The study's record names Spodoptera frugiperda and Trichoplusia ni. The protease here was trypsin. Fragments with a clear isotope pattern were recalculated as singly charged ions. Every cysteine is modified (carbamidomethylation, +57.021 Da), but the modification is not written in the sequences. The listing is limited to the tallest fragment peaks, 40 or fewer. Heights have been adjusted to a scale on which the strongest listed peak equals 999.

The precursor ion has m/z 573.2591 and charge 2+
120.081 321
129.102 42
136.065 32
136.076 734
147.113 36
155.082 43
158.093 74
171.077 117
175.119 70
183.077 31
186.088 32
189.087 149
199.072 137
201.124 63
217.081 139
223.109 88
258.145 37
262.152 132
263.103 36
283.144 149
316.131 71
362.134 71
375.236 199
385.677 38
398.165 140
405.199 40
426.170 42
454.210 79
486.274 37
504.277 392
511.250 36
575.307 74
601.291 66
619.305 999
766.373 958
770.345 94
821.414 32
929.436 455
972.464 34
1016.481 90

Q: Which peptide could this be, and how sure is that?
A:
  ESYFDELSR (0.99)

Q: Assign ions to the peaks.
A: 619.305 is y5+, 766.373 is y6+, 136.076 is immonium Y, 929.436 is y7+, 504.277 is y4+, 120.081 is immonium F, 375.236 is y3+, 189.087 is a2+, 217.081 is b2+, 199.072 is b2-H2O+, 262.152 is y2+, 158.093 is y1-NH3+, 362.134 is b3-H2O+, 175.119 is y1+, 601.291 is y5-H2O+, 201.124 is int LS, 263.103 is int FD

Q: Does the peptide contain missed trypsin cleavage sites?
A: None.

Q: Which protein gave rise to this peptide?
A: SAP30-binding protein (LOC113505280, A0A7E5WU62, Trichoplusia ni), residues 189 to 197.

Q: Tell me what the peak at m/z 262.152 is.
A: m/z 262.152 is identified as y2+, representing the last 2 residues (SR), charge 1+.

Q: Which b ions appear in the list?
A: b2.